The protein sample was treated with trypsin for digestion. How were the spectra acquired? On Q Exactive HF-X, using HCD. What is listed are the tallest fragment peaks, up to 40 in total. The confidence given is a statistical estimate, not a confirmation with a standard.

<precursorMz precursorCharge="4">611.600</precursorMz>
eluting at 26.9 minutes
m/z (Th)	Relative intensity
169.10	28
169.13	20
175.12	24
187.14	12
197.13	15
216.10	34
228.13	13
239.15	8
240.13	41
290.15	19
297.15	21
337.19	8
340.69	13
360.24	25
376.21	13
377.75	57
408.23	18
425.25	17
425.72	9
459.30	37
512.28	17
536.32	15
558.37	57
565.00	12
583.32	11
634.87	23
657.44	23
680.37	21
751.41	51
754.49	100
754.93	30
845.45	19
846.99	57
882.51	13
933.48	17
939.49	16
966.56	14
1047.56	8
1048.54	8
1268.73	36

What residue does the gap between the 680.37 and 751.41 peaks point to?
gap=71.04; residue=alanine (A); residue mass=71.04

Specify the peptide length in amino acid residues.
Residues: 25.

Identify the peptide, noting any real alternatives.
#1 SQKPAPAAPAQKPGTSTAPVVVGKR - high

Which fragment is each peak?
int PA = 169.10, int PV-CO = 169.13, y1 = 175.12, int PV = 197.13, b2 = 216.10, int APA = 240.13, int PAQ = 297.15, int PAPA = 337.19, b7++ = 340.69, y3 = 360.24, b8++ = 376.21, y7++ = 377.75, int PAPAA = 408.23, int QKPA = 425.25, y4 = 459.30, b5 = 512.28, y5 = 558.37, y17+++ = 565.00, y13++ = 634.87, y6 = 657.44, b7 = 680.37, b8 = 751.41, y7 = 754.49, b18++ = 845.45, y17++ = 846.99, y18++ = 882.51, y20++ = 966.56, b11 = 1047.56, y13 = 1268.73

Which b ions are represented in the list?
b2, b5, b7, b8, b11 and b18.

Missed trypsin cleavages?
1 left uncut: after K24.